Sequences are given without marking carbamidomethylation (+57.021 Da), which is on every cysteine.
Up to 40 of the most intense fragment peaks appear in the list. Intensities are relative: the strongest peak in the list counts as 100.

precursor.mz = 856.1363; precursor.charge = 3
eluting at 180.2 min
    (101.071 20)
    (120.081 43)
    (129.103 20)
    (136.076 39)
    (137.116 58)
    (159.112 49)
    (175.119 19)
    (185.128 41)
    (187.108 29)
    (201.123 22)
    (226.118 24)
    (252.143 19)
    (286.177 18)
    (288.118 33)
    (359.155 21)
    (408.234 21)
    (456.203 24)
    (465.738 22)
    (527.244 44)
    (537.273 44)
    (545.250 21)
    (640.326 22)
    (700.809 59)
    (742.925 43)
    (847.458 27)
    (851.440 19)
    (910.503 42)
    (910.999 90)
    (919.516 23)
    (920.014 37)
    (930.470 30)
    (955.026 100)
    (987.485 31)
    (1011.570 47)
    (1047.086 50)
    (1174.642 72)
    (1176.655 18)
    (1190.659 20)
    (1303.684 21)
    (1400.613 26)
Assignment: SVSEAALAQPQGPLGTDSLKNLTLR [90%]
Chemical formula: C110H188N32O38
Source protein: Hormone-sensitive lipase (LIPE, Q05469)
Taxon: Homo sapiens
Annotated peaks:
mz,ion
175.119,y1
742.925,y14^2
919.516,y17^2
955.026,y18^2
1011.570,y19^2
1047.086,y20^2
1190.659,y23^2
187.108,b2
545.250,b6
910.503,y17-H2O^2
910.999,y17-NH3^2
456.203,b5-H2O
527.244,b6-H2O
640.326,b7-H2O
159.112,a2
185.128,AL internal
201.123,SL internal
226.118,QP internal
288.118,SEA internal
359.155,SEAA internal
101.071,Imm-Q
920.014,y17^2 iso1

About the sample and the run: The analysed material came from Homo sapiens. Sample details: material: breast tumour tissue (FFPE) spiked with super-SILAC mix. The digestion used trypsin. Fragmentation: HCD.